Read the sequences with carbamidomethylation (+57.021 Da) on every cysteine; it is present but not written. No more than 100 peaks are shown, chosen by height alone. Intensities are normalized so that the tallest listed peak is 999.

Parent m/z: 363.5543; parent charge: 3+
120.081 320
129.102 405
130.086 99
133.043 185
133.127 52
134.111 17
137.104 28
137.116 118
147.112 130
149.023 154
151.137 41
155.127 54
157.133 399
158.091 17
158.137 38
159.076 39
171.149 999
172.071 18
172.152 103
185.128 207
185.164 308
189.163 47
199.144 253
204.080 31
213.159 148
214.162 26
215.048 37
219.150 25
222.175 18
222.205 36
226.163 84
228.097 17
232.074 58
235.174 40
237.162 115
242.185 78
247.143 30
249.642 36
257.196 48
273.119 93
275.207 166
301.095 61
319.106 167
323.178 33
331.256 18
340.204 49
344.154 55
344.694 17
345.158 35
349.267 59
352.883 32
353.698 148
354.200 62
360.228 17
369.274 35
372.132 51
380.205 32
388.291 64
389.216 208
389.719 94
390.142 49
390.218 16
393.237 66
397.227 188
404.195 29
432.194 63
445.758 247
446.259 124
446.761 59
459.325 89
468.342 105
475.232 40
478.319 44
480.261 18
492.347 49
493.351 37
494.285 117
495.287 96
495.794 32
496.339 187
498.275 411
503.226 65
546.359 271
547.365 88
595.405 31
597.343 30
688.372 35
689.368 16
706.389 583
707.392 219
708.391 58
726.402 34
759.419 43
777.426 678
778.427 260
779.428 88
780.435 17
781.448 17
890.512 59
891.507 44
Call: VVLACSALKK (prob. 0.99)
PTMs: only the fixed ones
Error: -1.2 ppm
Bond coverage: 8 of 9
Organism: Homo sapiens
Order taken from the database: none
Labelled peaks:
147.11  y(1)
275.21  y(2)
388.29  y(3)
459.33  y(4)
546.36  y(5)
706.39  y(6)
353.70  y(6) 2+
777.43  y(7)
389.22  y(7) 2+
890.51  y(8)
445.76  y(8) 2+
199.14  b(2)
129.10  y(1)-H2O
130.09  y(1)-NH3
257.20  y(2)-H2O
688.37  y(6)-H2O
344.69  y(6)-H2O 2+
759.42  y(7)-H2O
171.15  a(2)
157.13  LA-CO internal
159.08  SA internal
185.13  LA internal
185.16  VL-CO internal
204.08  AC-CO internal
213.16  VL internal
232.07  AC internal
242.19  LK internal
301.10  ACS-H2O internal
319.11  ACS internal
345.16  LAC internal
390.14  ACSA internal
133.04  imm. C(cam)
158.14  LA-CO internal isotope
172.15  a(2) isotope
214.16  VL internal isotope
354.20  y(6) 2+ isotope
389.72  y(7) 2+ isotope
390.22  y(7) 2+ 2nd isotope
446.26  y(8) 2+ isotope
446.76  y(8) 2+ 2nd isotope
547.37  y(5) isotope
707.39  y(6) isotope
708.39  y(6) 2nd isotope
778.43  y(7) isotope
779.43  y(7) 2nd isotope
780.44  y(7) 3rd isotope

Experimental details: The sample originates from Homo sapiens. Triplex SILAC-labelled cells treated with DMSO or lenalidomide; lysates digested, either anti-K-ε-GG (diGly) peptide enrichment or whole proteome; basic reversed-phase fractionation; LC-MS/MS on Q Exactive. Conditions of this sample: extract: whole proteome; method: triplex SILAC (light/medium/heavy), basic reversed-phase fractionation, Q Exactive; silac mix: light lenalidomide 1 uM, medium lenalidomide 10 uM, heavy DMSO; fraction: 10. Digestion: trypsin. Note that fragmentation was by HCD.